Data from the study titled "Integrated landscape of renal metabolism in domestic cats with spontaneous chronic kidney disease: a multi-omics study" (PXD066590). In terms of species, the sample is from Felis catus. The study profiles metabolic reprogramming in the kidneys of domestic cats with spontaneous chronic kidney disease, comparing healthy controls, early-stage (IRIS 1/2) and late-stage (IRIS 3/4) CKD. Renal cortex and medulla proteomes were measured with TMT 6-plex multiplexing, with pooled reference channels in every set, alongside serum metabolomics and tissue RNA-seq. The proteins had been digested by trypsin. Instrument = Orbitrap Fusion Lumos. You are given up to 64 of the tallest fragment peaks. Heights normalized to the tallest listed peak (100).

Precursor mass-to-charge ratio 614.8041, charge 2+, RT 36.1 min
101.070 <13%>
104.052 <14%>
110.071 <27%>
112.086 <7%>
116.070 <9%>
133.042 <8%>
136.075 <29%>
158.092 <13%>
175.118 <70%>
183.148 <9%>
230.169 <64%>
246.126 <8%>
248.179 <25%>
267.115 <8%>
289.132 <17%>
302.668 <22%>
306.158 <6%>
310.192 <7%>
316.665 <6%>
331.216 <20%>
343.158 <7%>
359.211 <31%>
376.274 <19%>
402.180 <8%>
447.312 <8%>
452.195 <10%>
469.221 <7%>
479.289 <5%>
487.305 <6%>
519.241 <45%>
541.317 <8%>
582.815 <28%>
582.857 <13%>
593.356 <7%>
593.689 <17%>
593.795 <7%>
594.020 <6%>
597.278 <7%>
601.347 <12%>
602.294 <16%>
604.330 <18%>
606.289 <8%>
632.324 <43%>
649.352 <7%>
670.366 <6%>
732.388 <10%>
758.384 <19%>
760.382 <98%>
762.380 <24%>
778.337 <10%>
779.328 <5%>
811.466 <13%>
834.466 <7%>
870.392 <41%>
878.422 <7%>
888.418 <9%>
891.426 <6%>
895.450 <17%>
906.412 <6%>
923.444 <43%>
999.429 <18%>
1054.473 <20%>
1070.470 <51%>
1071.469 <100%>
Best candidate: (+229.16)-EC(+57.02)IQYMR
ID confidence: very strong
Modifications: a TMT 6/10/11-plex tag on the N-terminus and carbamidomethylation on C2
Formula: C49[13C]4H86N13[15N]O15S2
Theoretical neutral mass: 1227.5943 Da
Source protein: Myosin light chain kinase, smooth muscle (MYLK, A0ABI7XV90)
Location: 1713-1719
Measured neutral mass: 1227.594 Da
Fragment matches:
760.382	b4
175.118	y1
230.169	tag ion
519.241	b2
632.324	b3
923.444	b5
870.392	y6
359.211	b1
136.075	imm. Y
331.216	a1
604.330	a3
289.132	y2-17
895.450	a5
104.052	imm. M
158.092	y1-17
101.070	imm. Q
732.388	a4
452.195	y3-17
606.289	prec-17(2+)
402.180	int. C(+57.02)IQ
133.042	imm. C(cam)
597.278	y4
469.221	y3
112.086	imm. R-17
306.158	y2
906.412	b5-17